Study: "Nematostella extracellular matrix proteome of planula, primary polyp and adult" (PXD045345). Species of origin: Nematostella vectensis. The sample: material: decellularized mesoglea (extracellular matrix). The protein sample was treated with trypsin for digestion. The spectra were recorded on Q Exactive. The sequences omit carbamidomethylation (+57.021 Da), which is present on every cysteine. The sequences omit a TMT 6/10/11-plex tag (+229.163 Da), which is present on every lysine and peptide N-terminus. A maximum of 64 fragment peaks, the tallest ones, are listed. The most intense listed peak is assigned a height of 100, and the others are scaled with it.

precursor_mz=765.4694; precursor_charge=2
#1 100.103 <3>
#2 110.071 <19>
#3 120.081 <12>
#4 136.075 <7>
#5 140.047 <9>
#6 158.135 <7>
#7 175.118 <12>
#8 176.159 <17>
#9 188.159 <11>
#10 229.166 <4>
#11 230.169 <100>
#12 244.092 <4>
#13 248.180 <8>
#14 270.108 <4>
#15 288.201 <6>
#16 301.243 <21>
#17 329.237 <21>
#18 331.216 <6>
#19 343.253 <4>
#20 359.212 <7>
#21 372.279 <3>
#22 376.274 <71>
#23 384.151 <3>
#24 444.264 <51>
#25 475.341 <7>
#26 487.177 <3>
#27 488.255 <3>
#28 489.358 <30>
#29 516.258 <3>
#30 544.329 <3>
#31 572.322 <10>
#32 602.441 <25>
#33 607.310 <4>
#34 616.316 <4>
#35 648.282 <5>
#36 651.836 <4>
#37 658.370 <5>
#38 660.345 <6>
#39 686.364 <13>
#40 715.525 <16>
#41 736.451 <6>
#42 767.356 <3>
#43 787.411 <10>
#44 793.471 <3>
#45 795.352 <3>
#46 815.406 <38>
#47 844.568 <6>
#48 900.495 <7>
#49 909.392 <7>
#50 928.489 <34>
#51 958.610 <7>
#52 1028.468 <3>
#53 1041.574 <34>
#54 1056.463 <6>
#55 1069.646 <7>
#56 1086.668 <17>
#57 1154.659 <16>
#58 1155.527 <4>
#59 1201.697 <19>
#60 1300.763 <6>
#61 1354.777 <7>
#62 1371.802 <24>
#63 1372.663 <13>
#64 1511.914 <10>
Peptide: VDQNEILLK (near certain)
Mods: only the fixed ones
Chemical formula: C63[13C]8H122N14[15N]2O20
Calculated monoisotopic mass: 1528.9230 Da
Precursor error: +0.8 ppm
From protein: Uncharacterized protein (NEMVEDRAFT_v1g242477, A7S2Y5)
Location: 360-368
Organism: Nematostella vectensis
Precursor neutral mass: 1528.924 Da
Annotation: 230.169 tag ion, 244.092 internal DQ, 301.243 a(1), 329.237 b(1), 376.274 y(1), 444.264 b(2), 487.177 internal DQNE, 489.358 y(2), 544.329 a(3), 572.322 b(3), 602.441 y(3), 658.370 a(4), 686.364 b(4), 715.525 y(4), 787.411 a(5), 815.406 b(5), 844.568 y(5), 900.495 a(6), 928.489 b(6), 958.610 y(6), 1041.574 b(7), 1069.646 y(7)-NH3, 1086.668 y(7), 1154.659 b(8), 1201.697 y(8)